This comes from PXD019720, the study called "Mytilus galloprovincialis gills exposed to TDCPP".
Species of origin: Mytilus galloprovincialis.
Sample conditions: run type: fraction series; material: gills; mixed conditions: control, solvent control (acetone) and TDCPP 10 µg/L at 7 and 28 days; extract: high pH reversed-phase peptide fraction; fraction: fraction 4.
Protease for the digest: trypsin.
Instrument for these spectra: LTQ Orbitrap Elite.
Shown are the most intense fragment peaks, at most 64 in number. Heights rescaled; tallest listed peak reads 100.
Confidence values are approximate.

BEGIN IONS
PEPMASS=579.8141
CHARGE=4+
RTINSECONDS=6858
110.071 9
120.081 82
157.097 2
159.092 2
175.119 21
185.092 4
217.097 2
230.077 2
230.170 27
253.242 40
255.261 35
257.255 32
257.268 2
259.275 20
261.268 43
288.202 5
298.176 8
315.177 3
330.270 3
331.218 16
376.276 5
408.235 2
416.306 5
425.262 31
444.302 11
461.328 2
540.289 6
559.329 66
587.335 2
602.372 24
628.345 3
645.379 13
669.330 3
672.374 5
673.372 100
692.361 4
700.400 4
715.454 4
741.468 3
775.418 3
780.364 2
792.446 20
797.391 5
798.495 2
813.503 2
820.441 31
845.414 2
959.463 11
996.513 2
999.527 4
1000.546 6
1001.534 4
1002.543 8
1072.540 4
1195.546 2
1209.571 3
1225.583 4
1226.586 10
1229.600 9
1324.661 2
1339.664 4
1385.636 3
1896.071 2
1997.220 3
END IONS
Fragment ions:
y1: 175.12
y2: 288.20
y3: 425.26
y4: 540.29
y5: 669.33
y6: 797.39
y9++: 692.36
b1: 331.22
b2: 444.30
b3: 559.33
b4: 673.37
b5: 820.44
y3-NH3: 408.24
y6-NH3: 780.36
a2: 416.31
a4: 645.38
a5: 792.45
internal DN: 230.08
internal NDK(tmt): 587.34
immonium H: 110.07
immonium F: 120.08
intact tag: 230.17
Proposed peptide: (tmt)-TLDNFLNDK(tmt)QEDHLR [99%]
Mods: a TMT 6/10/11-plex tag on the N-terminus and a TMT 6/10/11-plex tag on K9
Monoisotopic mass: 2315.2276 Da
Explained intensity: 58%
Organism: Mytilus galloprovincialis
Observed mass: 2315.227 Da
Order not shown by the fragments: N7-K9